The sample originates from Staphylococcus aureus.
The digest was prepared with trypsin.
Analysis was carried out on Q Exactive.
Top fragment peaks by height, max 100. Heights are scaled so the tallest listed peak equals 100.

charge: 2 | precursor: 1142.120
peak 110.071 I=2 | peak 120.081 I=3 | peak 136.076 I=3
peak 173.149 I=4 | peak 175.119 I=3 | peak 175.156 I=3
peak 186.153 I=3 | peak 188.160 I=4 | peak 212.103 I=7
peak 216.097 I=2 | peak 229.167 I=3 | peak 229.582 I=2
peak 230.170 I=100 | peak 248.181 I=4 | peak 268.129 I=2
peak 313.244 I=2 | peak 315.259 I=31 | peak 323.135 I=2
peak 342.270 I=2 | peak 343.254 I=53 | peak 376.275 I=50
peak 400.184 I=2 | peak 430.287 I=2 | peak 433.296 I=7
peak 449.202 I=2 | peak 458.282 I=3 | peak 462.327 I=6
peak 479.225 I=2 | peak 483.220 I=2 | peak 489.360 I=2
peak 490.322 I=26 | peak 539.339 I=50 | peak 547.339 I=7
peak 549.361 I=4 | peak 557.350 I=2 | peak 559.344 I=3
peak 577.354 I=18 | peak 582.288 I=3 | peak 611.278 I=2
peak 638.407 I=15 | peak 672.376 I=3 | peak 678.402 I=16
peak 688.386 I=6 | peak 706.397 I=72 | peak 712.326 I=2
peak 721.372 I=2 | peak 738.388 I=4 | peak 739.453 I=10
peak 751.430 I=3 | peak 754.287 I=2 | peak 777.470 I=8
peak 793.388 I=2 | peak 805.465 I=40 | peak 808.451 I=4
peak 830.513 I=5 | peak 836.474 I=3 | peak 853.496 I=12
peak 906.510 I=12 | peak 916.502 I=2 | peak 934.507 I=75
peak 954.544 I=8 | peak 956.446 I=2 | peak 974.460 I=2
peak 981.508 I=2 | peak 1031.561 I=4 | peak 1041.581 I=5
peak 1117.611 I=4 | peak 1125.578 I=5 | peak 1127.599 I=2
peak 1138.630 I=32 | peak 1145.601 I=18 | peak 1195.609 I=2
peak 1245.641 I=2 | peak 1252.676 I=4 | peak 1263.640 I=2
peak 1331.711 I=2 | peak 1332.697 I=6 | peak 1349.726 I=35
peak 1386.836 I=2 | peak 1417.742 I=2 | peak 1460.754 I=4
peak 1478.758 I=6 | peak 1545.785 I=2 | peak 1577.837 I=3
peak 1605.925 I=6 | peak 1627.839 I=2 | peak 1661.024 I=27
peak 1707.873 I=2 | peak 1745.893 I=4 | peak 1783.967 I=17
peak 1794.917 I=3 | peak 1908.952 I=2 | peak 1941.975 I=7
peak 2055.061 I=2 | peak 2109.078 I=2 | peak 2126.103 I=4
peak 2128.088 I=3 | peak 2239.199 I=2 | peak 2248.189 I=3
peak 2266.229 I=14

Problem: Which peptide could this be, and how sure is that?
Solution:
  (tmt)-IFSEVEPNPSTNTVYK(tmt) - very strong

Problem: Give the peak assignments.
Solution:
y1 376.275
y2 539.339
y3 638.407
y4 739.453
y5 853.496
y6 954.544
y7 1041.581
y8 1138.630
y9 1252.676
y10 1349.726
y11 1478.758
y12 1577.837
b1 343.254
b2 490.322
b3 577.354
b4 706.397
b5 805.465
b6 934.507
b7 1031.561
b8 1145.601
y5-NH3 836.474
y10-H2O 1331.711
y10-NH3 1332.697
y11-H2O 1460.754
b3-H2O 559.344
b4-H2O 688.386
b6-H2O 916.502
b8-H2O 1127.599
a1 315.259
a2 462.327
a3 549.361
a4 678.402
a5 777.470
a6 906.510
a8 1117.611
internal PN 212.103
internal TN 216.097
internal NPST 400.184
internal PNPSTN 611.278
imm(F) 120.081
imm(Y) 136.076
tag ion 230.170

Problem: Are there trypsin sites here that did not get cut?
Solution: No.

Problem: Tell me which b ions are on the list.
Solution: b1, b2, b3, b4, b5, b6, b7 and b8.